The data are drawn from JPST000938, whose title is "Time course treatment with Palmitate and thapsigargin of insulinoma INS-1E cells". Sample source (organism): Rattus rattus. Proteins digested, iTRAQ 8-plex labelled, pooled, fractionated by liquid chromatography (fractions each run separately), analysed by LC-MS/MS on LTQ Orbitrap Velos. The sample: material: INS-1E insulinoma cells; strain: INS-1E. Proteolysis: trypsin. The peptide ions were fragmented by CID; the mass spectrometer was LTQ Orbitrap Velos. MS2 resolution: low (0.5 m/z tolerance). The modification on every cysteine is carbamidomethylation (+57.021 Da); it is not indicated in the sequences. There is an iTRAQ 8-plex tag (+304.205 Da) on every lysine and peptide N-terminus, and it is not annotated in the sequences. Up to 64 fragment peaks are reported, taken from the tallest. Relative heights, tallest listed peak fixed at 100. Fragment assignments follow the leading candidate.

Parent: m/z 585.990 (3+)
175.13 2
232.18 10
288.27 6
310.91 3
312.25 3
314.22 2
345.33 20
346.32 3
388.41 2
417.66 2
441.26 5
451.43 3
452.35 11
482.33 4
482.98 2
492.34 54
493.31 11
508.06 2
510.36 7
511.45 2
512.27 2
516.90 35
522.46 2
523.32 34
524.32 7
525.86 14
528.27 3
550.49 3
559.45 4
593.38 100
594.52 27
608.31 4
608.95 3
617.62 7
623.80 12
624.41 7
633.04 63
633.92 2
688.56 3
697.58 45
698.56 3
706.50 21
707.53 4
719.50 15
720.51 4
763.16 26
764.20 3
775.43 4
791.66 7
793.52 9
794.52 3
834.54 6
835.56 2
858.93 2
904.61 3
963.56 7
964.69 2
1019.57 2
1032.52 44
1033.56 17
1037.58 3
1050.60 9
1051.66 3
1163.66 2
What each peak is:
- 175.13: y1
- 232.18: y2
- 345.33: y3
- 492.34: y4
- 593.38: y5
- 706.50: y6
- 793.52: y7
- 1037.58: y9
- 617.62: y11^2+
- 452.35: b1
- 523.32: b2
- 719.50: b4
- 834.54: b5
- 963.56: b6
- 482.33: b6^2+
- 1050.60: b7
- 525.86: b7^2+
- 1163.66: b8
- 633.04: b9^2+
- 763.16: b11^2+
- 791.66: b12^2+
- 1019.57: y9-H2O
- 510.36: y9-H2O^2+
- 516.90: b7-H2O^2+
- 623.80: b9-H2O^2+
- 697.58: b10-H2O^2+
- 493.31: y4 iso1
- 524.32: b2 iso1
- 594.52: y5 iso1
- 707.53: y6 iso1
- 720.51: b4 iso1
- 794.52: y7 iso1
- 835.56: b5 iso1
- 964.69: b6 iso1
- 1051.66: b7 iso1
Rank 1: FAPVDESITFIGR (0.99)
Mods: only the fixed ones
Calculated mass: 1754.9510 Da
Share of listed intensity explained: 80%
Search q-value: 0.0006
Order taken from the database: P3-V4